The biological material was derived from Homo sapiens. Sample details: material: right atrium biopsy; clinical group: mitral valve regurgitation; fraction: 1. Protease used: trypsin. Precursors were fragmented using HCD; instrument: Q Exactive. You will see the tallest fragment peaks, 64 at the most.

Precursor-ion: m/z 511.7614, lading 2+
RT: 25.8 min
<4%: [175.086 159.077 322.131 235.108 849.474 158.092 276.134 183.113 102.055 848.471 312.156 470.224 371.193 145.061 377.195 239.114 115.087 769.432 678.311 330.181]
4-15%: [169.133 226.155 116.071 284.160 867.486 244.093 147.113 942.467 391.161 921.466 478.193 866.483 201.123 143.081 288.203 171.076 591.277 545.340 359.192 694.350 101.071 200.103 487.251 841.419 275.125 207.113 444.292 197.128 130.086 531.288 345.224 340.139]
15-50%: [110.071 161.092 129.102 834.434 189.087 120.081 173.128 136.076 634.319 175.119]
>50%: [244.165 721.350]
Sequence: TSLSFQDPK
Est. probability: 99%
Mods: none; Chemical formula: C45H71N11O16; Calculated mass: 1021.5080 Da; Backbone bonds with an ion: 8 of 8; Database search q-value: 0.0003; Protein match: Nestin (NES, P48681); Position in protein: 322-330; Organism: Homo sapiens; Observed mass: 1021.508 Da
Peak identities:
147.113 y(1)
244.165 y(2)
359.192 y(3)
487.251 y(4)
634.319 y(5)
721.350 y(6)
834.434 y(7)
921.466 y(8)
189.087 b(2)
129.102 y(1)-H2O
130.086 y(1)-NH3
226.155 y(2)-H2O
470.224 y(4)-NH3
171.076 b(2)-H2O
284.160 b(3)-H2O
371.193 b(4)-H2O
161.092 a(2)
173.128 internal-SL-CO
183.113 internal-SL-H2O
201.123 internal-SL
207.113 internal-SF-CO
235.108 internal-SF
244.093 internal-QD
276.134 internal-FQ
391.161 internal-FQD
478.193 internal-SFQD
101.071 imm Q
120.081 imm F